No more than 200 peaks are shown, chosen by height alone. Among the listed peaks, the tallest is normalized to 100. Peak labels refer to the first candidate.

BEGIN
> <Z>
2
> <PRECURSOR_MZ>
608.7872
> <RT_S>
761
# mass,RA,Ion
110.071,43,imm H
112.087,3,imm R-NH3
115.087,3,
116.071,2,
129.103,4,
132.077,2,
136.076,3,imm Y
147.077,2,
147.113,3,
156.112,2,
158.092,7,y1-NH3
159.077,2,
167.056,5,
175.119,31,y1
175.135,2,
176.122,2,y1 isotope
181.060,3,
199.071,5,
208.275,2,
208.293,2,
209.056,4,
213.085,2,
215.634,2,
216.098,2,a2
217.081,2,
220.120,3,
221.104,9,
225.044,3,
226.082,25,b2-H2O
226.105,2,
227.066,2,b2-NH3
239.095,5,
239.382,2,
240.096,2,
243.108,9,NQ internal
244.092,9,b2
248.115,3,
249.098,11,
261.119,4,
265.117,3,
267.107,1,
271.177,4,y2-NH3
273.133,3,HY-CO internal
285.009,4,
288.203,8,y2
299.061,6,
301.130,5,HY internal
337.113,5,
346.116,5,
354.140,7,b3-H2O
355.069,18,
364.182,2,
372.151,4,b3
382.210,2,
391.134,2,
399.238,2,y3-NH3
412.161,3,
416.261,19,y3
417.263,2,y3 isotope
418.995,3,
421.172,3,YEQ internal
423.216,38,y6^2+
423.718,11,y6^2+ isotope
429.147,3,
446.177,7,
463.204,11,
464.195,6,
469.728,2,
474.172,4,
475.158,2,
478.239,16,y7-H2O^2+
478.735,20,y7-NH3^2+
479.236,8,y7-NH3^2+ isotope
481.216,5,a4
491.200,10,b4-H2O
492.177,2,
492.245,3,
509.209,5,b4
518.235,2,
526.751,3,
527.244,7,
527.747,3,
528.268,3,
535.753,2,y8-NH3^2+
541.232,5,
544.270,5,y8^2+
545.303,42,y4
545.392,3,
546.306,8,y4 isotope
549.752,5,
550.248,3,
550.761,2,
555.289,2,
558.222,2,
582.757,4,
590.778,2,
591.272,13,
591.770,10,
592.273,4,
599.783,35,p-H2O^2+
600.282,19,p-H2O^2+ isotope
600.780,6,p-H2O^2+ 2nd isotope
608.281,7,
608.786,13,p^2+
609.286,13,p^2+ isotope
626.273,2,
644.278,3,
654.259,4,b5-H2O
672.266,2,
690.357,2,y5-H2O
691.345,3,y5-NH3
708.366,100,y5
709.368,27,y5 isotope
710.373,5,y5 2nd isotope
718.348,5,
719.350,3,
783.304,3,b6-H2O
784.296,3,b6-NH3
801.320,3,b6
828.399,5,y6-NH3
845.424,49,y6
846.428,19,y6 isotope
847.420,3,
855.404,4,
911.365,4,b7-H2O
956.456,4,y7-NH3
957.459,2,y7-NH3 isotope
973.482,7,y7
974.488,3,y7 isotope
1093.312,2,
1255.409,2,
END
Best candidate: ENQHYEQIR
How sure: firm
Share of listed intensity explained: 70%
Backbone bonds with an ion: 8 of 8
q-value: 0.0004
Neutral mass: 1215.560 Da
Specificity: one end was not made by the enzyme
Order not fixed by the main ion series: none

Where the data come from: Proteolytic enzyme: trypsin. Tandem mass spectra were obtained on Q Exactive by means of HCD fragmentation.